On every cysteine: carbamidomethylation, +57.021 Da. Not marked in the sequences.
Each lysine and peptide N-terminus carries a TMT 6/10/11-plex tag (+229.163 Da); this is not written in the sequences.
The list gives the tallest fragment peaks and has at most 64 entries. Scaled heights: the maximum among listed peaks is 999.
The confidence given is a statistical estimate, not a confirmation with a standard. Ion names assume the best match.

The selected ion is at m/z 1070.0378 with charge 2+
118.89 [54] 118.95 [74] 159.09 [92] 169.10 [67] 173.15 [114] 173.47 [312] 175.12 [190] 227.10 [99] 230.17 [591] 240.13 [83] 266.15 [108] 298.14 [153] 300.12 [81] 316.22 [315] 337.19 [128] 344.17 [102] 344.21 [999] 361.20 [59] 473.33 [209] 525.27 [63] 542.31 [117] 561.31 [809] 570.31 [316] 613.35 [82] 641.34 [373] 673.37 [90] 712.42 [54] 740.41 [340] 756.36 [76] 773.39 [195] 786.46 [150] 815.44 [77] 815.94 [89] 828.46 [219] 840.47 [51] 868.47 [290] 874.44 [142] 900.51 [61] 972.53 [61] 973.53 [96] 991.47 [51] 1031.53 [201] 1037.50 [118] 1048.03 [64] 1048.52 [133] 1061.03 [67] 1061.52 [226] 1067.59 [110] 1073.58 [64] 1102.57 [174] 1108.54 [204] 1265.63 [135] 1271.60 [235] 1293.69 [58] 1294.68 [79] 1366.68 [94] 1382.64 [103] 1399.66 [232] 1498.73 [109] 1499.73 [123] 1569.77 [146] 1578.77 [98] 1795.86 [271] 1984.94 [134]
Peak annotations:
344.21	b1
561.31	y4
230.17	whole tag
641.34	b4
740.41	b5
570.31	b3
316.22	a1
868.47	b6
1795.86	y15
1271.60	y10
1399.66	y11
1061.52	prec-17^2
1108.54	y9
1031.53	b7
773.39	y6
175.12	y1
1102.57	b8
298.14	internal PEA
1569.77	y13
874.44	y7
1265.63	b9
1499.73	y12 M+1
1037.50	y8
542.31	a3
1498.73	y12
1382.64	y11-17
344.17	y2-17
227.10	internal PE
1578.77	b12
1366.68	b10
159.09	imm(W)
613.35	a4
300.12	internal PDS
756.36	y6-17
1061.03	prec-18^2
525.27	internal PEAVQ
361.20	y2
712.42	a5
840.47	a6
Match: NPEAVQYAYTPDSIWR, almost certain, 99%
Mods: only the fixed ones
Elemental formula: C95[13C]4H144N23[15N]O29
Calculated mass: 2138.0636 Da
Error: -1.2 ppm
Matched intensity: 75%
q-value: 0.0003

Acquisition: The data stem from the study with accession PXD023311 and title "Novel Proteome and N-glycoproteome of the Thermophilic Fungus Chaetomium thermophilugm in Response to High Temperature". Sampled organism(s): Thermochaetoides thermophila. Experimental condition: strain: CGMCC 3.17990; material: mycelium; medium: CCM medium; time: 3 days growth; temperature: 30, 50 and 55 °C mixed in one TMT set; fraction: 4. The protease here was trypsin. Run on Q Exactive Plus, fragmented with HCD.